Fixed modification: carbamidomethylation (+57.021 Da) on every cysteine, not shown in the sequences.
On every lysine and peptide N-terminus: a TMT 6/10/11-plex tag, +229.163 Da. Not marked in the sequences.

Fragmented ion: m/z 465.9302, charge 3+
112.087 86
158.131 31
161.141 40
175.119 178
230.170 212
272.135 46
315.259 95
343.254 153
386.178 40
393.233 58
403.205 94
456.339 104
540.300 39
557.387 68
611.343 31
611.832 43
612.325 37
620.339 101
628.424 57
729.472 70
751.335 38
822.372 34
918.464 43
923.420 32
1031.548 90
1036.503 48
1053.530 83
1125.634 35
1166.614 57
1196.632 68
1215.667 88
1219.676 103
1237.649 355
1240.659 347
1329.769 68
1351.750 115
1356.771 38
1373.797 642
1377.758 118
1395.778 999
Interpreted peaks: 112.087 (immonium R-NH3) | 175.119 (y1) | 230.170 (intact tag) | 272.135 (y2-NH3) | 315.259 (a1) | 343.254 (b1) | 386.178 (y3-NH3) | 403.205 (y3) | 456.339 (b2) | 557.387 (b3) | 628.424 (b4) | 729.472 (b5) | 751.335 (y6-NH3) | 822.372 (y7-NH3) | 923.420 (y8-NH3) | 1036.503 (y9-NH3) | 1053.530 (y9) | 1395.778 (parent)
Call: ILTATIENNR with a sodium ion in place of a proton (+21.982 Da); the site is not settled
Certainty: 0.90
Other possibilities: nothing close
Taxon: Homo sapiens; Precursor neutral mass: 1394.769 Da

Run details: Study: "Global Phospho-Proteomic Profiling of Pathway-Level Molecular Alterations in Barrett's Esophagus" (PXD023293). Sample species: Homo sapiens. Sample details: material: esophageal biopsy; multiplexed: Barrett's esophagus, paired adjacent normal and non-Barrett's control biopsies. The proteins were cleaved with trypsin. The instrument in this experiment was Q Exactive HF-X. Multiply charged fragments may be listed at their singly charged m/z, since the data were charge-deconvoluted.